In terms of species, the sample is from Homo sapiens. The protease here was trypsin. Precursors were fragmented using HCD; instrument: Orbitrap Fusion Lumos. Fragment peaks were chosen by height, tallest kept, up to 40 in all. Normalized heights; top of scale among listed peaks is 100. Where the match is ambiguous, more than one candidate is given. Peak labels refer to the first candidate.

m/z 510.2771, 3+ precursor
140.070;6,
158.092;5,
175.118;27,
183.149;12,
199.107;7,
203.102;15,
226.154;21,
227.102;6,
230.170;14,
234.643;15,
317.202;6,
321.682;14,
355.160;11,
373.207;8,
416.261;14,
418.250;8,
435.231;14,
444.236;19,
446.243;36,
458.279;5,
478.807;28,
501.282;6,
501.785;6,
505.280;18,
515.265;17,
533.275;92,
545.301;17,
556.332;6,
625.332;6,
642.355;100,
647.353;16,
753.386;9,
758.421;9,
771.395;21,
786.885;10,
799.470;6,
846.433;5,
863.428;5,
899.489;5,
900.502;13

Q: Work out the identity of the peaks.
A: 175.118 y1 +R, 416.261 y3 +QL, 545.301 y4 +E, 642.355 y5 +P, 321.682 y5²⁺, 771.395 y6 +E, 758.421 b5, 444.236 b6²⁺ +E, 158.092 y1-NH3, 625.332 y5-NH3, 753.386 y6-H2O, 435.231 b6-H2O²⁺, 355.160 internal-PEQ, 230.170 tag ion

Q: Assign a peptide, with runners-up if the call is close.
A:
  SESPK(tmt)EPEQLR (high, 99%)

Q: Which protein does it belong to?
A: Heterogeneous nuclear ribonucleoprotein A1 (HNRNPA1, P09651), residues 4 to 14 (other genes whose proteins hold it: 1).

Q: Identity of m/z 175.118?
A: The ion y1 accounts for m/z 175.118: the last residue (R), charge 1+.

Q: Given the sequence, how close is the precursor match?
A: Computed m/z 510.2771, giving -0.1 ppm error.

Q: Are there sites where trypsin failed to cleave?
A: The chain stayed uncut after K5, which makes 1.